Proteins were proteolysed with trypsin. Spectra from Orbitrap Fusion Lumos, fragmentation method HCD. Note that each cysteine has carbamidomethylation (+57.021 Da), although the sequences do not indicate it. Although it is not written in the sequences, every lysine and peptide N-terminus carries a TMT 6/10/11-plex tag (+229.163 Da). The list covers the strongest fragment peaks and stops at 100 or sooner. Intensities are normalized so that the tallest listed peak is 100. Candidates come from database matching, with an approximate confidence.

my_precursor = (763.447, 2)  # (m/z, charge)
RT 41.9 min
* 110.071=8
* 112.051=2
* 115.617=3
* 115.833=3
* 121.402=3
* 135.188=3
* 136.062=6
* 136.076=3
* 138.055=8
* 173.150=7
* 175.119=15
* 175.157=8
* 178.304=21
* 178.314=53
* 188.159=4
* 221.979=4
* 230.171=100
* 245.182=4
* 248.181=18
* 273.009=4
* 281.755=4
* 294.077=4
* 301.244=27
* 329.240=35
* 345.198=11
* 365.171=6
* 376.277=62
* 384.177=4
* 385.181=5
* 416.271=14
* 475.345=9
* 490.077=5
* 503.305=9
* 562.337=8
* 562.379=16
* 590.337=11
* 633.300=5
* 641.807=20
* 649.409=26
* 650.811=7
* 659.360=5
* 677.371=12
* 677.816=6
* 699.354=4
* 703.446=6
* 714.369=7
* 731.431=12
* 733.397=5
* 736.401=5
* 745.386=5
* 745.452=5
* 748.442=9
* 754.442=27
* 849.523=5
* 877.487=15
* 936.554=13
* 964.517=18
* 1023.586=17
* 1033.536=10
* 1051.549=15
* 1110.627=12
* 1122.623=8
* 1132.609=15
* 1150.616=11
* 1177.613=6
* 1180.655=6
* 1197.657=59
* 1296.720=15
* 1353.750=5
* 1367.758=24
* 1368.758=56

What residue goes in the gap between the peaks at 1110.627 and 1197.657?
Difference 87.030, in line with serine (S) (residue mass 87.032).

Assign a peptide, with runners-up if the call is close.
VSSSSSLSSVK
P(correct): 99%

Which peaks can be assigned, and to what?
{"cleaved tag": 230.17, "a1": 301.24, "b1": 329.24, "y1": 376.28, "b2": 416.27, "y2": 475.35, "b3": 503.31, "a4": 562.34, "y3": 562.38, "b4": 590.34, "y4": 649.41, "b5-H2O": 659.36, "b5": 677.37, "precursor-H2O++": 754.44, "y6": 849.52, "b7": 877.49, "y7": 936.55, "b8": 964.52, "y8": 1023.59, "b9-H2O": 1033.54, "b9": 1051.55, "y9": 1110.63, "a10": 1122.62, "b10-H2O": 1132.61, "b10": 1150.62, "y10": 1197.66}

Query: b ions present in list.
b1, b2, b3, b4, b5, b7, b8, b9 and b10.

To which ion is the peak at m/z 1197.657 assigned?
The annotation at m/z 1197.657 is y10, which stands for the last 10 residues (SSSSSLSSVK), charge 1+.